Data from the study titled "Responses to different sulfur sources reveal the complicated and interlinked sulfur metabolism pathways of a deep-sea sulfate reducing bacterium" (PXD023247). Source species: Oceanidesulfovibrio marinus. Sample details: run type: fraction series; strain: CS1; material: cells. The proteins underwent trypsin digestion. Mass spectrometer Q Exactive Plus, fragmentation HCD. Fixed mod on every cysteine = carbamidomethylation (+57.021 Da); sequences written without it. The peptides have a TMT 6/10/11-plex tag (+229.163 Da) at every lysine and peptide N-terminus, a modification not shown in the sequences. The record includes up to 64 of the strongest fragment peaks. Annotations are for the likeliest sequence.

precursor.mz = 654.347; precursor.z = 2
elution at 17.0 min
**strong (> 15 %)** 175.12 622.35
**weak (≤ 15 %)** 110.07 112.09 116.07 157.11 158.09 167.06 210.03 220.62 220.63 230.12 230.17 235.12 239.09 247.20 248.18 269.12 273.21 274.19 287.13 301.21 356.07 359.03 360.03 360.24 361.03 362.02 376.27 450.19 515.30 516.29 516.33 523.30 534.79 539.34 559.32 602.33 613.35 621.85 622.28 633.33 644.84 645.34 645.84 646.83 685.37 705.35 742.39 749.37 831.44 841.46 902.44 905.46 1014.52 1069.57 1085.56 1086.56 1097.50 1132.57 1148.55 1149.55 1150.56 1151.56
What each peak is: 175.12 y1, 559.32 y5, 301.21 b1, 749.37 b5, 905.46 b7, 157.11 y1-H2O, 158.09 y1-NH3, 287.13 y2-NH3, 902.44 y8-H2O, 685.37 b5-CH4SO, 742.39 b6-CH4SO, 841.46 b7-CH4SO, 1069.57 b9-CH4SO, 273.21 a1, 360.24 a2, 622.35 precursor-CH4SO^2, 645.34 precursor-H2O^2, 112.09 immonium R-NH3, 230.17 cleaved tag, 645.84 precursor-H2O^2 isotope
Putative IDs: {"ASM(ox)VDGVVER": 0.55, "other": 0.45}